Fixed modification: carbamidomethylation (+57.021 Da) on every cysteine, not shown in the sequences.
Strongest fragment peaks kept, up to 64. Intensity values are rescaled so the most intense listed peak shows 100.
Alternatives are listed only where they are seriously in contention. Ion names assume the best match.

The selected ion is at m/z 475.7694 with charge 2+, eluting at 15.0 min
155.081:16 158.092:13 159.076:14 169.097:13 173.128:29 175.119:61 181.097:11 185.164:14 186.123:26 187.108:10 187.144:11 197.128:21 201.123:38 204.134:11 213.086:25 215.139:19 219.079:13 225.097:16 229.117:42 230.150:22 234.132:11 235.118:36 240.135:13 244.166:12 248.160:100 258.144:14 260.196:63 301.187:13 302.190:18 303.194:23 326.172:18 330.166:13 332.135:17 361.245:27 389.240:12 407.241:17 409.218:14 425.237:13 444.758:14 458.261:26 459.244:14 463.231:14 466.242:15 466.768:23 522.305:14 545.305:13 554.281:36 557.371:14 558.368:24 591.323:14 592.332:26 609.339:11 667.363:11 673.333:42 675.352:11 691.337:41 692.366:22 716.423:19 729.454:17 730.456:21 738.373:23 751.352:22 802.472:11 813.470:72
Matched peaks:
260.196,y2 +IK
389.240,y3 +E
716.423,y6 +DIV
813.470,y7 +P
407.241,y7++
235.118,b2 +HP
463.231,b4 +DI
691.337,b6 +VE
332.135,b3-H2O
673.333,b6-H2O
466.768,precursor-H2O++
326.172,internal-PDI
425.237,internal-PDIV
554.281,internal-PDIVE
667.363,internal-PDIVEI
Candidate peptides:
1) HPDIVEIK (confidence 99%)
Modified residues: none | Molecular formula: C43H71N11O13 | Monoisotopic mass: 949.5233 Da | Matched intensity: 30% | Bond coverage: 5 of 7 | Residues whose order the peaks leave open: D3-I4, I7-K8

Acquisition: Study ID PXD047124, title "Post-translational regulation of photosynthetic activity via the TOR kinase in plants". The origin of the sample is Nicotiana benthamiana. Sample conditions: material: leaf; treatment: biotin labelling; extract: streptavidin enrichment of biotinylated proteins. Digestion was done with trypsin. Acquisition: HCD on Q Exactive.